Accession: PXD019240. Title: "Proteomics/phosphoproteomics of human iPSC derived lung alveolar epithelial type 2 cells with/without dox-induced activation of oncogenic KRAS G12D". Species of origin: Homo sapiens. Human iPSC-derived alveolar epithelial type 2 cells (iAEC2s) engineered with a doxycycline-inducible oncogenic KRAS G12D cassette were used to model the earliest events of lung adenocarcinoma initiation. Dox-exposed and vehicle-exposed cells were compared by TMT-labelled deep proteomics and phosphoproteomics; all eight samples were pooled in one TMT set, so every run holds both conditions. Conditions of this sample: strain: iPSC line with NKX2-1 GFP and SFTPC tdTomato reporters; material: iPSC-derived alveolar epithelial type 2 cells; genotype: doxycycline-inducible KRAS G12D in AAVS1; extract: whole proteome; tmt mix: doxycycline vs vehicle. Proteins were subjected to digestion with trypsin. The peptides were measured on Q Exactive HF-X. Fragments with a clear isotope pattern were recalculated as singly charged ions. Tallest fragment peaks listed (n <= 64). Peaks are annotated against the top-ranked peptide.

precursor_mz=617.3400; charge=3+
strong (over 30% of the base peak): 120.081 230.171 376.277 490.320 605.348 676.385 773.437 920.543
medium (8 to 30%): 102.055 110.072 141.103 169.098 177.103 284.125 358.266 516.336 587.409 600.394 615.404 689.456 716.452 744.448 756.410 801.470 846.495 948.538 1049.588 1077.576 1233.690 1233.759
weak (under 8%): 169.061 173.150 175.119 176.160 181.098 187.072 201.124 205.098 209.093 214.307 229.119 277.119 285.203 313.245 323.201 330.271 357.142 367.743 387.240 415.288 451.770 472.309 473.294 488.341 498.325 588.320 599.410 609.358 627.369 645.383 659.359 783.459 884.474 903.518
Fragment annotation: y1 +K(tmt) at 376.277, y2 +N at 490.320, y3 +D at 605.348, y4 +A at 676.385, y5 +P at 773.437, b1 +(tmt)-K at 358.266, b2 +G at 415.288, b3 +T at 516.336, b4 +V at 615.404, b5 +E at 744.448, b6 +G at 801.470, b7 +F at 948.538, b8 +E at 1077.576, y2-18 at 472.309, y2-17 at 473.294, y3-17 at 588.320, y4-17 at 659.359, y5-17 at 756.410, y6-18 at 884.474, b3-18 at 498.325, b6-18 at 783.459, a1 at 330.271, a3 at 488.341, a4 at 587.409, a5 at 716.452, a7 at 920.543, a8 at 1049.588, PA-28 internal at 141.103, EG-18 internal at 169.061, PA internal at 169.098, GF-28 internal at 177.103, EG internal at 187.072, TV internal at 201.124, GF internal at 205.098, VE internal at 229.119, FE internal at 277.119, PAD internal at 284.125, E immonium at 102.055, F immonium at 120.081, intact tag at 230.171
Possible sequences:
* (tmt)-KGTVEGFEPADNK(tmt) 70%
* K(tmt)GTVEGFEPADNK(tmt) 25%
Too few site-determining ions to place the modification firmly.
Protein match: Signal recognition particle 14 kDa protein (SRP14, P37108)
Residues: 43-55
Neutral mass: 1848.998 Da